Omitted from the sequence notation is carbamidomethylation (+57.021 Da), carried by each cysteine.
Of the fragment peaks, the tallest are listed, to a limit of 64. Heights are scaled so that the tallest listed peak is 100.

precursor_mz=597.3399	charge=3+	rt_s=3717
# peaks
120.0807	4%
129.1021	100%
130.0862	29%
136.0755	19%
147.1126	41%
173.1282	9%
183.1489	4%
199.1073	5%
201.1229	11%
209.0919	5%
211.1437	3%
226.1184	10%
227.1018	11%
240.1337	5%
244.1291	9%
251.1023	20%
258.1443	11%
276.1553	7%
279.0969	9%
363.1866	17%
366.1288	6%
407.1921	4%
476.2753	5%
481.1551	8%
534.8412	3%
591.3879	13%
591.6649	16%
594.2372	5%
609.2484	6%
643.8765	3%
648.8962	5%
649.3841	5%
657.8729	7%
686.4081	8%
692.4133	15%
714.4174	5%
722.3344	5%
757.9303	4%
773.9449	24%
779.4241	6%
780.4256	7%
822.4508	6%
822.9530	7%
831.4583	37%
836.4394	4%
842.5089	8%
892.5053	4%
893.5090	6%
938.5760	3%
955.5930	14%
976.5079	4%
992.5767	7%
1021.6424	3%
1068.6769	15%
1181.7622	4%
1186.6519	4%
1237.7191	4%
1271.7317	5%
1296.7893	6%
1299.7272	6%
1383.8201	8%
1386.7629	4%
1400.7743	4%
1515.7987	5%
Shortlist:
  KDYSDIIIRPIISEK (confidence 99%)
Monoisotopic mass: 1788.9985 Da
Mass error: -0.4 ppm
Intensity explained: 83%
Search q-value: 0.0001
Protein match: Large ribosomal subunit protein uL23 (rplW, H9UD95)
Position in protein: 3-17
Observed mass: 1788.998 Da
Fragment ions: y1+ = 147.1126, y2+ = 276.1553, y3+ = 363.1866, y4+ = 476.2753, y6+ = 686.4081, y7+ = 842.5089, y8+ = 955.5930, y9+ = 1068.6769, y9++ = 534.8412, y10+ = 1181.7622, y10++ = 591.3879, y11+ = 1296.7893, y11++ = 648.8962, y12+ = 1383.8201, y12++ = 692.4133, y13++ = 773.9449, y14++ = 831.4583, b2+ = 244.1291, b3+ = 407.1921, b5+ = 609.2484, b6+ = 722.3344, b11++ = 657.8729, b12++ = 714.4174, b13++ = 757.9303, b14++ = 822.4508, y1-H2O+ = 129.1021, y1-NH3+ = 130.0862, y2-H2O+ = 258.1443, y14-NH3++ = 822.9530, b2-H2O+ = 226.1184, b2-NH3+ = 227.1018, prec-NH3+++ = 591.6649, int(IS-CO) = 173.1282, int(PI-CO) = 183.1489, int(IS) = 201.1229, int(PI) = 211.1437, int(YS) = 251.1023, int(DY) = 279.0969, int(DYS) = 366.1288, int(DYSD) = 481.1551, imm Y = 136.0755

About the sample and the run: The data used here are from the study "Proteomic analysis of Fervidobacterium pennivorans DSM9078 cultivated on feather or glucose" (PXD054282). The sample under study is from Fervidobacterium pennivorans DSM 9078. Proteins were digested with trypsin. Mass spectrometer: Orbitrap Exploris 480.